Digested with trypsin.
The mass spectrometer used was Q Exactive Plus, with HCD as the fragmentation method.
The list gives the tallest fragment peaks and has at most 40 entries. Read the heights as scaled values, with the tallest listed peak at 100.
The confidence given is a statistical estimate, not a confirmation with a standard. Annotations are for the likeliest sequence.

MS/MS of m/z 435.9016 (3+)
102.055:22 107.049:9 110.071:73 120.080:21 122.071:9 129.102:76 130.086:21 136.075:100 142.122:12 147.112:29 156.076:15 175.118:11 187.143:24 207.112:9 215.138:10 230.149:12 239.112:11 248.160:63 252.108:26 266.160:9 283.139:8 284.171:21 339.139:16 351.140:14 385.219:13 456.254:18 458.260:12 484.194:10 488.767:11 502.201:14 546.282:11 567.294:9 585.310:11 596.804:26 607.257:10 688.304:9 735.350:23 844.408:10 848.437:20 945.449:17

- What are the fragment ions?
  147.112 [y1], 248.160 [y2], 607.257 [y5], 735.350 [y6], 848.437 [y7], 488.767 [y8++], 546.282 [y9++], 596.804 [y10++], 215.138 [b2], 458.260 [b4], 129.102 [y1-H2O], 130.086 [y1-NH3], 230.149 [y2-H2O], 187.143 [a2], 102.055 [immonium E]

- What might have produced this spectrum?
  - LTDKIKDEDTK [firm]

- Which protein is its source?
  AsmA protein (VC_1039, Q9KT66), residues 681 to 691.

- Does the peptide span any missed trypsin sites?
  2 missed: after K4 and K6.

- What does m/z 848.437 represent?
  m/z 848.437: y7, the last 7 residues (IKDEDTK), charge 1+.

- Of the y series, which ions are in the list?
  y1, y2, y5, y6, y7, y8, y9 and y10.